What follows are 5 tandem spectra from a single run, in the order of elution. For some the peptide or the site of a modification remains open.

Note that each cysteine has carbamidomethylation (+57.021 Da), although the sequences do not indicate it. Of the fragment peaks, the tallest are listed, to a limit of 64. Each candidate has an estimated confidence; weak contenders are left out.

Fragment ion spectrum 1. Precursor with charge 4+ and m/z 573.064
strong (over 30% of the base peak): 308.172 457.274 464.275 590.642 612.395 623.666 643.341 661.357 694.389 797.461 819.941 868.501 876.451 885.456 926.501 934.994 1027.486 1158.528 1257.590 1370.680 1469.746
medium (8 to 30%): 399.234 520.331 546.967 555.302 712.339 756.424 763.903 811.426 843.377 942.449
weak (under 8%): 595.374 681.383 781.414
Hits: {"AHVIVMGATNRPN(deam)SIDPALRR": "45%", "AHVIVMGATN(deam)RPNSIDPALRR": "40%", "none of these": "15%"}
The site of the modification is ambiguous.
Neutral mass: 2288.227 Da
Peak assignments, assuming the first: 612.40 is y5, 464.28 is y8++, 819.94 is y15++, 546.97 is y15+++, 885.46 is y16++, 590.64 is y16+++, 934.99 is y17++, 623.67 is y17+++, 661.36 is y18+++, 694.39 is y19+++, 555.30 is y20++++, 308.17 is b3, 520.33 is b5, 595.37 is y5-NH3, 811.43 is y15-NH3++, 876.45 is y16-H2O++

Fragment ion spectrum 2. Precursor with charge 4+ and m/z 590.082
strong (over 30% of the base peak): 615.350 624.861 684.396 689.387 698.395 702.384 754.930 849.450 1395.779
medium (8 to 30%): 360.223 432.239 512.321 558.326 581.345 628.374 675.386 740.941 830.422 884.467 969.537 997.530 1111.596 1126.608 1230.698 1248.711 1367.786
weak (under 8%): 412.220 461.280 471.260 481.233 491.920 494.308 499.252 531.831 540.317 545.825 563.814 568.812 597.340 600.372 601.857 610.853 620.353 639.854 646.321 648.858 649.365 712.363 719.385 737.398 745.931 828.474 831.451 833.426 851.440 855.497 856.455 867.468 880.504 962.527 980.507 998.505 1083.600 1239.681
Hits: {"VGLKNPN(deam)RPIASFIFSGPTGVGK": "95%"}
Explained intensity: 68%; Bond coverage: 12 of 22; Neutral mass: 2356.299 Da
Peak assignments: 360.22 is y4, 461.28 is y5, 558.33 is y6, 615.35 is y7, 702.38 is y8, 849.45 is y9, 962.53 is y10, 512.32 is b5, 880.50 is b8, 545.83 is b10++, 581.35 is b11++, 1248.71 is b12, 624.86 is b12++, 1395.78 is b13, 698.40 is b13++, 754.93 is b14++, 828.47 is b15++, 540.32 is y6-H2O, 597.34 is y7-H2O, 831.45 is y9-H2O, 494.31 is b5-H2O, 432.24 is b8-NH3++, 1230.70 is b12-H2O, 689.39 is b13-H2O++, 745.93 is b14-H2O++, 1367.79 is a13, 412.22 is internal-PTGVG

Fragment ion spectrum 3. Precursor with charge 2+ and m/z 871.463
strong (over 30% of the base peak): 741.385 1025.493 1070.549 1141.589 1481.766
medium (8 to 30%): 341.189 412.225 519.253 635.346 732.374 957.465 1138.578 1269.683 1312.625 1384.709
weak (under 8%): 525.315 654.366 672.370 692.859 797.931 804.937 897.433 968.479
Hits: {"FLPDKAIDLID(-h2o)EAGSR": "45%", "FLPDKAID(-h2o)LIDEAGSR": "40%", "none of these": "15%"}
The site of the modification is ambiguous.
Neutral mass: 1740.911 Da
Peak assignments, assuming the first: 519.25 is y5, 957.47 is y9, 1070.55 is y10, 1141.59 is y11, 1269.68 is y12, 635.35 is y12++, 1384.71 is y13, 692.86 is y13++, 1481.77 is y14, 741.39 is y14++, 797.93 is y15++, 672.37 is b6, 654.37 is b6-H2O, 732.37 is b14-NH3++

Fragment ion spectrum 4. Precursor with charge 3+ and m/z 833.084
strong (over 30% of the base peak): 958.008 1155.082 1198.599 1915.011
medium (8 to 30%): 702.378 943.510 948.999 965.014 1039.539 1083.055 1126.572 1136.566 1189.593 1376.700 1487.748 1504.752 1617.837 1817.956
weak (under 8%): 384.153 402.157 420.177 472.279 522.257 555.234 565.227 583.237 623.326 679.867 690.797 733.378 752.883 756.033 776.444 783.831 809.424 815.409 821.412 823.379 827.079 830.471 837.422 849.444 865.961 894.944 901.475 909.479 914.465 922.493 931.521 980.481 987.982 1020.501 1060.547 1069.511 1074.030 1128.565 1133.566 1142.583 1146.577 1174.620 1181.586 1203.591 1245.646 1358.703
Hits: {"TEKYWDWELANETKPLWMR picked at isotope +1": "90%"}
Explained intensity: 10%; Bond coverage: 11 of 18; Neutral mass: 2496.230 Da (M+1 peak)
Peak assignments: 702.38 is y5, 830.47 is y6, 931.52 is y7, 1174.62 is y9, 1245.65 is y10, 623.33 is y10++, 679.87 is y11++, 837.42 is y13++, 894.94 is y14++, 987.98 is y15++, 1069.51 is y16++, 1133.57 is y17++, 522.26 is b4

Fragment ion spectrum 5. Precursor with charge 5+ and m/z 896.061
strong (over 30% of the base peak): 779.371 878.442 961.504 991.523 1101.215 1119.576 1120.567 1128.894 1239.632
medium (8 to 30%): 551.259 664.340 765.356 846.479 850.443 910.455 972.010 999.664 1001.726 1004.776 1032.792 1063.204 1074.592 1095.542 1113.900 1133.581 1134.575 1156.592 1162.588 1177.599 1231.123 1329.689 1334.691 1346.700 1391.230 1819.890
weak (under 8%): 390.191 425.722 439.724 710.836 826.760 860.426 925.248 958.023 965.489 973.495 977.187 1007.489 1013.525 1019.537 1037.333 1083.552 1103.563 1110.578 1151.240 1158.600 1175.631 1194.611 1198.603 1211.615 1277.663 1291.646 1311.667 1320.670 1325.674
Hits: {"LGEHNIDVLEGNEQFINAAKIITHPNFN(deam)GNTLDNDIMLIK": "65%", "LGEHNIDVLEGNEQFINAAKIITHPN(deam)FNGNTLDNDIMLIK": "20%", "none of these": "15%"}
The site of the modification is ambiguous.
Neutral mass: 4475.269 Da
Peak assignments, assuming the first: 846.48 is y7, 961.50 is y8, 1074.59 is y9, 1175.63 is y10, 1346.70 is y12, 1819.89 is y16, 910.46 is y16++, 1277.66 is y23++, 1334.69 is y24++, 1391.23 is y25++, 1019.54 is y27+++, 1119.58 is y30+++, 1162.59 is y31+++, 551.26 is b5, 664.34 is b6, 779.37 is b7, 390.19 is b7++, 878.44 is b8, 439.72 is b8++, 991.52 is b9, 1120.57 is b10, 1177.60 is b11, 1291.65 is b12, 710.84 is b13++, 1063.20 is b29+++, 1101.22 is b30+++, 1158.60 is y10-NH3, 1329.69 is y12-NH3, 1133.58 is y20-H2O++, 1325.67 is y24-H2O++, 860.43 is b8-H2O, 1320.67 is b24-NH3++, 850.44 is a8

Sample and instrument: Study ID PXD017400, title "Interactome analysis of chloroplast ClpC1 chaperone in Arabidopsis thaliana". Species of origin: Arabidopsis thaliana. The sample: material: rosette leaf, StrepTactin affinity eluate. Proteins were subjected to digestion with trypsin. Spectrometer: Q Exactive.